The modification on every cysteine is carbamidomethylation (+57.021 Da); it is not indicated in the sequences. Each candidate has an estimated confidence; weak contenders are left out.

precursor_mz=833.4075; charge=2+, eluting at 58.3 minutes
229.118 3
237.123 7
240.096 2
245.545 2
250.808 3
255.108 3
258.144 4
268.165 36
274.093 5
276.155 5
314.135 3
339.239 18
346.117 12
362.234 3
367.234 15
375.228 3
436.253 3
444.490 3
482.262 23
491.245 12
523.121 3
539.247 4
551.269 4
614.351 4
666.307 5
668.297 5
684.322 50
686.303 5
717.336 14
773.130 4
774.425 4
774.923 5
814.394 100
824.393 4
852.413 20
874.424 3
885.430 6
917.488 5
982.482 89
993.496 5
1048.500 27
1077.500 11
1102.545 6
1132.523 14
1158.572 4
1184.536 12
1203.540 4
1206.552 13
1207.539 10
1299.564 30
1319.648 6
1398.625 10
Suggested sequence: PGLVDSN[+0.9840]PAPPESQEK
P(correct): 0.99
Calculated monoisotopic mass: 1664.7893 Da
Precursor mass error: +6.7 ppm
Intensity explained: 71%
Cleavages seen: 9 of 15
Protein match: Cytochrome c oxidase copper chaperone (COX17, Q14061)
Location: 2-17
Taxon: Homo sapiens
Peak identities: 258.144 is y2-H2O+, 268.165 is b3+, 276.155 is y2+, 314.135 is int. PES, 339.239 is a4+, 367.234 is b4+, 482.262 is b5+, 491.245 is y4+, 539.247 is int. PPESQ, 666.307 is b7-H2O+, 684.322 is b7+, 717.336 is y6+, 814.394 is y7+, 824.393 is precursor-H2O++, 852.413 is b9+, 885.430 is y8+, 982.482 is y9+, 1184.536 is y11+, 1299.564 is y12+, 1398.625 is y13+

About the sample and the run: The analysed material came from Homo sapiens. Sample conditions: run type: fraction series; material: cell lysate tryptic digest; method: 2D SCX-RP UHPLC-MS/MS, long gradients; fraction: SCX 10 mM salt step. The peptides come from proteins digested with trypsin. Fragmentation was done with HCD.